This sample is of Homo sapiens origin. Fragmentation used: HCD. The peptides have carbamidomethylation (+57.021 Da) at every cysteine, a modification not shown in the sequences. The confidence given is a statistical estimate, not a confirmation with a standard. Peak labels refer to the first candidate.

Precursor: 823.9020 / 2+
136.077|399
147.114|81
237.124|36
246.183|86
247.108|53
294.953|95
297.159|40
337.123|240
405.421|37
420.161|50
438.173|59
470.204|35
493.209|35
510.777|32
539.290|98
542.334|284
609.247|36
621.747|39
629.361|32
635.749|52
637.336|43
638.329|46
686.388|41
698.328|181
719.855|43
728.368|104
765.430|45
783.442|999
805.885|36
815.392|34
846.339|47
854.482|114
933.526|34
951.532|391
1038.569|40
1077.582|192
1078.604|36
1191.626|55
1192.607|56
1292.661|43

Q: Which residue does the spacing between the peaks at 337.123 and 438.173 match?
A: The distance between the peaks is 101.050, which fits the residue mass of threonine (T), 101.048.

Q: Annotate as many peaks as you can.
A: {"immonium Y": 136.077, "y1": 147.114, "y2": 246.183, "int(PAQ)": 297.159, "b2": 337.123, "b3-18": 420.161, "b3": 438.173, "y11-18^2": 510.777, "y12-18^2": 539.290, "y5": 542.334, "y6": 629.361, "y7": 686.388, "y15-18^2": 728.368, "y8-18": 765.430, "y8": 783.442, "precursor-17^2": 815.392, "y9": 854.482, "y10-18": 933.526, "y10": 951.532, "y11": 1038.569, "y12-18": 1077.582, "y13-18": 1191.626, "y13-17": 1192.607, "y14-18": 1292.661}

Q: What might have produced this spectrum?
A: [Acetyl]-MYTNGSPAPGSPAQVK
Probability: 99%
Competing matches: none